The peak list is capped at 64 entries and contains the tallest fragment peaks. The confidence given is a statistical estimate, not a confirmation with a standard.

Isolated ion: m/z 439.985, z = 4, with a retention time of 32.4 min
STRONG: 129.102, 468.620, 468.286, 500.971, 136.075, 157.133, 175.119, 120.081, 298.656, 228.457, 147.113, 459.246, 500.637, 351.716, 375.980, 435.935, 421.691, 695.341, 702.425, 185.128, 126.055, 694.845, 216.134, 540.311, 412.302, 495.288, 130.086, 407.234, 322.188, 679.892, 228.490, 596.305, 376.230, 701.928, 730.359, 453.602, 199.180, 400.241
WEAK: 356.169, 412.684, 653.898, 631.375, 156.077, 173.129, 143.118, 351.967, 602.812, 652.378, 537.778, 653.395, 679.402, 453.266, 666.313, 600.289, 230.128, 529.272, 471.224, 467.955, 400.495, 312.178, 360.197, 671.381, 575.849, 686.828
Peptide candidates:
#1 ALLAANEEEDREIRK (90%)
Mods: none | Monoisotopic mass: 1755.9115 Da | Explained intensity: 23% | Backbone bonds with an ion: 5 of 14 | Protein: Nucleolar MIF4G domain-containing protein 1 (NOM1, Q5C9Z4) | Organism: Homo sapiens | Measured neutral mass: 1755.911 Da | Residues the ladder does not order: A1-L2, A5-E7, E8-R14
Annotated peaks:
  147.113 y(1)
  537.778 y(8)++
  694.845 y(11)++
  730.359 y(12)++
  185.128 b(2)
  129.102 y(1)-H2O
  130.086 y(1)-NH3
  529.272 y(8)-NH3++
  157.133 a(2)
  695.341 y(11)++ 13C

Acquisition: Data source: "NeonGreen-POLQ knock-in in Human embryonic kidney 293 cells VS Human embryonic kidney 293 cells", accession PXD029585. The specimen is from Homo sapiens. Digestion of the proteins employed trypsin. Data were collected with HCD fragmentation on Orbitrap Exploris 480.